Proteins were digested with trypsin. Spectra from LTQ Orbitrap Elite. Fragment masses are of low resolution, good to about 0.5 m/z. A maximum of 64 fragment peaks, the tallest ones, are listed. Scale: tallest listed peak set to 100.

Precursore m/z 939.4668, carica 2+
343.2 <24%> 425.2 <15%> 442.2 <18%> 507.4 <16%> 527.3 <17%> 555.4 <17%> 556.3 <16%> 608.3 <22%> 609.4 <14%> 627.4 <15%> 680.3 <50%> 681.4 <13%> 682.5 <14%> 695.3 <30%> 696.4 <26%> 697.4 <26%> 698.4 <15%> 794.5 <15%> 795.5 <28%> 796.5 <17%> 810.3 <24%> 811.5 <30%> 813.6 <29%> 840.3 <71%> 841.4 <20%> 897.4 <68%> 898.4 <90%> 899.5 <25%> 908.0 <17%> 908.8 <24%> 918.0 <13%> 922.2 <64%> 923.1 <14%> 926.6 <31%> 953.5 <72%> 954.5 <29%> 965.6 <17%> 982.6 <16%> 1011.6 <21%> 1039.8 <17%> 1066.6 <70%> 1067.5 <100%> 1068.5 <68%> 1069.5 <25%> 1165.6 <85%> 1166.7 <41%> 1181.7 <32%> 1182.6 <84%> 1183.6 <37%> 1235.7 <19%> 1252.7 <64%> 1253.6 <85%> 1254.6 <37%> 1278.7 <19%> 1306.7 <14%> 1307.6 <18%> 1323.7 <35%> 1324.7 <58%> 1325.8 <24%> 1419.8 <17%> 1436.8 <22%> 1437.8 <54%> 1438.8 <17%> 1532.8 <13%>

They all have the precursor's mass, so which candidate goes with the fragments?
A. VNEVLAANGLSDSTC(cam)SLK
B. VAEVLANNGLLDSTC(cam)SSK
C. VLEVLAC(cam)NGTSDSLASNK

A
Matching the b and y ions to the spectrum gives 16 for A, 5 for B and 6 for C.

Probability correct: 99%
Assigned peaks:
* 343.2 = b3
* 425.2 = b4-NH3
* 442.2 = b4
* 507.4 = y4
* 527.3 = a5
* 555.4 = b5
* 608.3 = y5 or b6-H2O
* 680.3 = b7-NH3
* 681.4 = b7-NH3 M+1
* 695.3 = y6
* 697.4 = b7
* 698.4 = b7 M+1
* 794.5 = b8-NH3
* 810.3 = y7
* 811.5 = b8
* 897.4 = y8
* 1067.5 = y10
* 1165.6 = b12-H2O
* 1166.7 = b12-H2O M+1
* 1181.7 = y11
* 1252.7 = y12
* 1253.6 = b13-NH3
* 1254.6 = b13-NH3 M+1
* 1323.7 = y13
* 1436.8 = y14